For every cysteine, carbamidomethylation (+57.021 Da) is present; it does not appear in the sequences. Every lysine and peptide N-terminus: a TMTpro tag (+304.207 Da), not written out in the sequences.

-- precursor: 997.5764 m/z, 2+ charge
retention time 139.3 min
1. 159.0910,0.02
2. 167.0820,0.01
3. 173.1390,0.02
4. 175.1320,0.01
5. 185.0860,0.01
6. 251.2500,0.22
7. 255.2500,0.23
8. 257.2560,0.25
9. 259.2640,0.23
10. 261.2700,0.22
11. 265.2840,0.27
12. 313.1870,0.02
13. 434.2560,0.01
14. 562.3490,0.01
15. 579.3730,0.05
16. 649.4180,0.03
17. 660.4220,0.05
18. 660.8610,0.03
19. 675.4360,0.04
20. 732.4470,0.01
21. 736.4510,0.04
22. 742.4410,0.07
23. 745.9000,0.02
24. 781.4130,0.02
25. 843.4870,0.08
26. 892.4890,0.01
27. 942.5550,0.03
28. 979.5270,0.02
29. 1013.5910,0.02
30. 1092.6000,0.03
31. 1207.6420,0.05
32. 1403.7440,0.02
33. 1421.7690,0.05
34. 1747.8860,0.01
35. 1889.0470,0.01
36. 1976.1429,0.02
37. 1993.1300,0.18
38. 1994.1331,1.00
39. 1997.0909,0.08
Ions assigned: 1994.1331 -> precursor, 660.4220 -> b3, 736.4510 -> y4, 649.4180 -> y3, 159.0910 -> immonium W, 434.2560 -> b1
Match: EILPSIWDSPTK - very likely
Modified residues: only the fixed ones; Theoretical neutral mass: 1993.1381 Da; Error: +0.1 ppm; Cleavages seen: 4 of 11; Neutral mass: 1993.138 Da; Residues whose order the peaks leave open: P4-D8, P10-K12

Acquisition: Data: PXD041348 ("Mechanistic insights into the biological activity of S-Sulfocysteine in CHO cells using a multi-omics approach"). The sample was sourced from Cricetulus griseus. Recorded for this sample: run type: fraction series; strain: CHO-K1 GS; material: cells; extract: tryptic peptides, high pH reversed-phase fraction; fraction: fraction 3. Cleavage enzyme: trypsin. What were the spectra measured on? timsTOF Pro.